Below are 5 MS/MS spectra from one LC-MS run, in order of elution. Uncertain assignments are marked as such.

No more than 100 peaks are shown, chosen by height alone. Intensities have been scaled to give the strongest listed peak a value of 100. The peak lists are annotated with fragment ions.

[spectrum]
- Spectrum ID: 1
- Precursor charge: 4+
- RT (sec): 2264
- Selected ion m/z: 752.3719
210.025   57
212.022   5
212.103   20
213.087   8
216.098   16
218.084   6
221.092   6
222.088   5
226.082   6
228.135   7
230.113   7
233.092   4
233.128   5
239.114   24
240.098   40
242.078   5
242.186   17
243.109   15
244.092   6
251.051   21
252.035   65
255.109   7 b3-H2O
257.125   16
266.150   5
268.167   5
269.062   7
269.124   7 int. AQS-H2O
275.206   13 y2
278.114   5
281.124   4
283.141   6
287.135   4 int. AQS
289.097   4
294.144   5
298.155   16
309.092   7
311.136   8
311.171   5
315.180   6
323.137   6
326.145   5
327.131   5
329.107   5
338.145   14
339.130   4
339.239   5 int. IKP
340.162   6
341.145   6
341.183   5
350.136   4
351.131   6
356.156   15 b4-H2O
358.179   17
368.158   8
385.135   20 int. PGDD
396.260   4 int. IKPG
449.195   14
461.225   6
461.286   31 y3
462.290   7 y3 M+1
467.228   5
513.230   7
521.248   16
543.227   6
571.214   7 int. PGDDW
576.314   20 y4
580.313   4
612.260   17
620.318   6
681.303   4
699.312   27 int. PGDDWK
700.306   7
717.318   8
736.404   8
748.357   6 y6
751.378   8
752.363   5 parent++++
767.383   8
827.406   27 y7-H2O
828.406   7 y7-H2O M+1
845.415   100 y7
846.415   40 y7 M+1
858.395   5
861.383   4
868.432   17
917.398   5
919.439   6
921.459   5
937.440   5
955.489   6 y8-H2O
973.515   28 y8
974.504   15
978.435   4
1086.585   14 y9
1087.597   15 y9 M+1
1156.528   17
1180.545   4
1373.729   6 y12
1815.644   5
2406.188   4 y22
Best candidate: NASTINSGSQQQAQSMSSIIKPGDDWKK
Probability correct: 90%
Molecular formula: C125H204N38O46S
Cleavages seen: 9 of 27
Protein match: ATP-dependent RNA helicase ddx6 (ddx6, P54824)
Location: 46-73

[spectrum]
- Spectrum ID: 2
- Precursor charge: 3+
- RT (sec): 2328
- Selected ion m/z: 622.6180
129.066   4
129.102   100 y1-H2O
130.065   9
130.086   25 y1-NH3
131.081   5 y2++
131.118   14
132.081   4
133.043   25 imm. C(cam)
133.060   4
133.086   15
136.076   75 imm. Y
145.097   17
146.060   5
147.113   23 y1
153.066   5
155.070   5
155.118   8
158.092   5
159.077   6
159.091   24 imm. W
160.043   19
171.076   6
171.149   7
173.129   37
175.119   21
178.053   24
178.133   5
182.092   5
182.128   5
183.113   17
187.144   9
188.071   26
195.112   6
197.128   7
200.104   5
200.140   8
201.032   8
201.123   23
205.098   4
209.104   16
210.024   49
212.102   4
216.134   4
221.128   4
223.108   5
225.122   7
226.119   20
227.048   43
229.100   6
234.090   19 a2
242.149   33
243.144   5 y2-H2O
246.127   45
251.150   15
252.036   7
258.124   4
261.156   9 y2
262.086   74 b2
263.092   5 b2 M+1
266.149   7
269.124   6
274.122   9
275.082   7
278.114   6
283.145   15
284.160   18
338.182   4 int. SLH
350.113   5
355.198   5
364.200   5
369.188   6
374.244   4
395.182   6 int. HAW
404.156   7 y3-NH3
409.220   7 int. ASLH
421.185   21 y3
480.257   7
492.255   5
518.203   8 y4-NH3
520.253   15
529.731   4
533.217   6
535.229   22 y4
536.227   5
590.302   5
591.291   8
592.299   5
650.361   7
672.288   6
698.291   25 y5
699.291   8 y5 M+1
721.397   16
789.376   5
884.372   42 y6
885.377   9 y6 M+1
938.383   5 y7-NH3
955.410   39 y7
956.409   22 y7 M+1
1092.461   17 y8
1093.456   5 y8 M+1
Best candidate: TC(+57.02)LQASLHAWYNC(+57.02)NK
Probability correct: 99%
Molecular formula: C80H120N24O24S2
Cleavages seen: 9 of 14
Protein match: Piwi-like protein 1 (XELAEV_18014073mg, A0A974DSV2)
Location: 688-702

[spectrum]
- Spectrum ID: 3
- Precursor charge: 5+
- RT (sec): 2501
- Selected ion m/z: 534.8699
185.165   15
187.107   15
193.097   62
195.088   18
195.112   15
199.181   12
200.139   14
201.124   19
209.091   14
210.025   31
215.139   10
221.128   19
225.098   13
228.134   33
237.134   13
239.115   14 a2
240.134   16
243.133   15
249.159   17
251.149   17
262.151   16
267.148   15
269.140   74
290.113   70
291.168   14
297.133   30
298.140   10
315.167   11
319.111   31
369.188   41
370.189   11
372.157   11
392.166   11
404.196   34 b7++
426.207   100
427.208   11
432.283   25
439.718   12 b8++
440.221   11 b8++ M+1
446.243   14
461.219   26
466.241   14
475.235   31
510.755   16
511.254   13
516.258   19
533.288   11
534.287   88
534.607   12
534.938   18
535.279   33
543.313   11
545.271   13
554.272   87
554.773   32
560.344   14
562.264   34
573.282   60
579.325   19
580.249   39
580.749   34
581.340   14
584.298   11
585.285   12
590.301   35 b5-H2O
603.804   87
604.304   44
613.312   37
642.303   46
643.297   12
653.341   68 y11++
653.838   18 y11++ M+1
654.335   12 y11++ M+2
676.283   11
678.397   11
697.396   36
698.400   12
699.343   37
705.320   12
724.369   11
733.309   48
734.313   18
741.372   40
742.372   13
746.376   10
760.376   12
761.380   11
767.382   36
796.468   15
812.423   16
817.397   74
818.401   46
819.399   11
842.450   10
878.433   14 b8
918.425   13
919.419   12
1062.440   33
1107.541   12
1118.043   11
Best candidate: HEDLLAQATGIESLEGVLQMMQTR
Probability correct: 60%
Also possible: none of these (40%)

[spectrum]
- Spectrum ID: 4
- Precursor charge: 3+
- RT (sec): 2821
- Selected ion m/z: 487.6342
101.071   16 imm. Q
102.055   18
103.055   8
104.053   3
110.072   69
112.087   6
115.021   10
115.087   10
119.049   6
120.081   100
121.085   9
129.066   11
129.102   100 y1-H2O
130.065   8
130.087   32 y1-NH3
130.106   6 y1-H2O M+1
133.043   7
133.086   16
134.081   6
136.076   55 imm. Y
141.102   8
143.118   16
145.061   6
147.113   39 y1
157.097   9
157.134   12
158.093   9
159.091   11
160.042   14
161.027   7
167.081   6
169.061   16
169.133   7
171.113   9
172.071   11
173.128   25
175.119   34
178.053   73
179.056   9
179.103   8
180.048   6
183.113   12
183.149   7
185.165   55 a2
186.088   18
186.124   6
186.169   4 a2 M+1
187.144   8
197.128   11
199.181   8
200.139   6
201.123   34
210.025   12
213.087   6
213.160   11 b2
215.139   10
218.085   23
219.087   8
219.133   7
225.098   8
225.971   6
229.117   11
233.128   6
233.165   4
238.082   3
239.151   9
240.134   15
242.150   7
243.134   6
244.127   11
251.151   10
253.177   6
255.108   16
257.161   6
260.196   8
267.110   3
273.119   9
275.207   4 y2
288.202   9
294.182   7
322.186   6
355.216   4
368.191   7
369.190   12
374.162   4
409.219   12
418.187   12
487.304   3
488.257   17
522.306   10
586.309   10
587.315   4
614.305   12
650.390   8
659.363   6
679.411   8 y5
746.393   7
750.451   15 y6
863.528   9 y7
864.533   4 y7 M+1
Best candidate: LVGQSIIAYLQKK
Probability correct: 99%
Molecular formula: C68H117N17O18
Cleavages seen: 6 of 12

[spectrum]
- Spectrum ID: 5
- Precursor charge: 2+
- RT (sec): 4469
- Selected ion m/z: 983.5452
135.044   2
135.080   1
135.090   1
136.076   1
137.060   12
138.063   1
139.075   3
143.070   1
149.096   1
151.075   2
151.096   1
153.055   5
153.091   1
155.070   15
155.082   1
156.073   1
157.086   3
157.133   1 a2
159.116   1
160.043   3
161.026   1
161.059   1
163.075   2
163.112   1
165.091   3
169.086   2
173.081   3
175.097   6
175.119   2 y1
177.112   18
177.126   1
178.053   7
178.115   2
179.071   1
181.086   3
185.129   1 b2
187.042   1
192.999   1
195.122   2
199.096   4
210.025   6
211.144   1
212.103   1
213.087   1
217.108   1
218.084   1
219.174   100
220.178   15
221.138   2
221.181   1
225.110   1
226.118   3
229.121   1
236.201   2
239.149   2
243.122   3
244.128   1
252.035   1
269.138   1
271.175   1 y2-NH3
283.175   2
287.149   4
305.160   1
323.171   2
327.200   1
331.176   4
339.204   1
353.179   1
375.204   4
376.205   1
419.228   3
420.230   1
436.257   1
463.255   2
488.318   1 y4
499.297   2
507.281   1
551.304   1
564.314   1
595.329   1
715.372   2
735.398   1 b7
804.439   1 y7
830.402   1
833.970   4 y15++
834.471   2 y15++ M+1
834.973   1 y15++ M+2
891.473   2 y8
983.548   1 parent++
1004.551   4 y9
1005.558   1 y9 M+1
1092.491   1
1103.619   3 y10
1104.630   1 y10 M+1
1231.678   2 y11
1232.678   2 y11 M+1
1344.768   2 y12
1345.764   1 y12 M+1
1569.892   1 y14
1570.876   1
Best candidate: ALDPPQLQVISNAMSLLR
Probability correct: 90%
Molecular formula: C86H148N24O26S
Cleavages seen: 11 of 17
Protein match: ATP-dependent RNA helicase dhx29 (dhx29, A3KMI0)
Location: 1032-1049

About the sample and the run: This sample is of Xenopus laevis origin. Recorded for this sample: material: oocyte lysate, cross-linked, size-exclusion void-volume fractions; time: stage II oocyte. Proteins were digested with trypsin. MS used: Q Exactive.